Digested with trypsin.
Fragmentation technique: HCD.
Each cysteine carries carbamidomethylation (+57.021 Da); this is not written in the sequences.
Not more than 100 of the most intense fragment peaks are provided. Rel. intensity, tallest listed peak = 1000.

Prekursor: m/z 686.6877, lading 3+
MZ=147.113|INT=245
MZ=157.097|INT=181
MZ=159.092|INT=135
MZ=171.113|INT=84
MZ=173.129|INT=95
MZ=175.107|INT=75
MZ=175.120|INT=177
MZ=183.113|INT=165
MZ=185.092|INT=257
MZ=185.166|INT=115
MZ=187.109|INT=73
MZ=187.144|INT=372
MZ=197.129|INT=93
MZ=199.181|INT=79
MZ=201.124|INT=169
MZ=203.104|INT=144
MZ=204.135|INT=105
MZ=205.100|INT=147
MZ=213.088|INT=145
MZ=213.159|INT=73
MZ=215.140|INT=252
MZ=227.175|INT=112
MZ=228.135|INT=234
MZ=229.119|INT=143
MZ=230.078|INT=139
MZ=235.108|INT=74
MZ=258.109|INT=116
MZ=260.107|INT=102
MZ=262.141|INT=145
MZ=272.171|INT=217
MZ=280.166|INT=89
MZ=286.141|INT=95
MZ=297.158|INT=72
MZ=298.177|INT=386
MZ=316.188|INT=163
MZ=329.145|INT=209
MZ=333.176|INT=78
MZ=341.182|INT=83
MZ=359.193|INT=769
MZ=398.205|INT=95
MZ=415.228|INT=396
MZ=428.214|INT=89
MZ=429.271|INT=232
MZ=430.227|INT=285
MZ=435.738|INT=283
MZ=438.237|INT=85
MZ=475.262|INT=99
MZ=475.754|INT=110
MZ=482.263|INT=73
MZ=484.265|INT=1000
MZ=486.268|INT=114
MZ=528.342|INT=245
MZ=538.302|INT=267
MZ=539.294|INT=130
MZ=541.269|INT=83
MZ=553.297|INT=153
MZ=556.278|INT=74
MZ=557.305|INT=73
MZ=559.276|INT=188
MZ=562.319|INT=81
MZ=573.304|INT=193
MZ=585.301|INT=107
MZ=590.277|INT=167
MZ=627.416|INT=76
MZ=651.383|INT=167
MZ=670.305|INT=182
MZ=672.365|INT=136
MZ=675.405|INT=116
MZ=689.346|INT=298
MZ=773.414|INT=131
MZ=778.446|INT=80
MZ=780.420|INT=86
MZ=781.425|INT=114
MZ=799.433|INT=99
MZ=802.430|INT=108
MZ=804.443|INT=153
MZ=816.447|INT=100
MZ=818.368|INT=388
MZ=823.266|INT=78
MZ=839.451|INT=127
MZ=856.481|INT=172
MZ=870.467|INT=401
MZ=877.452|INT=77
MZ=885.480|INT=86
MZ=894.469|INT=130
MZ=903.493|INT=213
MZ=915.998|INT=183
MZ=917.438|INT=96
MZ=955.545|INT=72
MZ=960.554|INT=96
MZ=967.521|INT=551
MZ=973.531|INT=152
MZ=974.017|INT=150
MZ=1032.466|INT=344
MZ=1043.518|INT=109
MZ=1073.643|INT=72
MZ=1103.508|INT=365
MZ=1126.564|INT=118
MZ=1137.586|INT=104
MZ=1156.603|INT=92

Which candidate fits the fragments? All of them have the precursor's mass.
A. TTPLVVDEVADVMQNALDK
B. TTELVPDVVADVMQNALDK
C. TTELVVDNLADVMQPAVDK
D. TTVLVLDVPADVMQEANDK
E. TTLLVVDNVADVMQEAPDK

The answer is E, TTLLVVDNVADVMQEAPDK. Compare the matched b and y ions: 3 for A, 3 for B, 3 for C, 4 for D and 16 for E.

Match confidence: 0.99
What each peak is: 147.113 (y1) | 175.107 (a2) | 185.092 (b2-18) | 203.104 (b2) | 262.141 (y2) | 286.141 (int(VAD)) | 298.177 (b3-18) | 316.188 (b3) | 329.145 (int(VDN)) | 341.182 (y3-18) | 359.193 (y3) | 428.214 (int(VVDN)) | 429.271 (b4) | 430.227 (y4) | 528.342 (b5) | 541.269 (y5-18) | 559.276 (y5) | 627.416 (b6) | 670.305 (y6-17) | 818.368 (y7) | 839.451 (b8-17) | 856.481 (b8) | 917.438 (y8) | 955.545 (b9) | 1032.466 (y9) | 1103.508 (y10)